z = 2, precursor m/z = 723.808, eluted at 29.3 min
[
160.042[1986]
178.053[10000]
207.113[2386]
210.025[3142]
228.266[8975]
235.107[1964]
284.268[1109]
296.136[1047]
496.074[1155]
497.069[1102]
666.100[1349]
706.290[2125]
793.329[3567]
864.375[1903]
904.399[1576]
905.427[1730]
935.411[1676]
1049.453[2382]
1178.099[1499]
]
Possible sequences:
1. YAYNAASGQC[Carbamidomethyl]E[Carbamidomethyl]R [70%]
Neutral mass: 1445.601 Da
Fragment annotation: 207.113 (a2), 235.107 (b2), 706.290 (y5), 793.329 (y6), 864.375 (y7), 935.411 (y8), 1049.453 (y9)

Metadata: The sample was sourced from Temnothorax nylanderi. The digesting enzyme was trypsin. Instrument used: Q Exactive HF. Fragmentation used: HCD.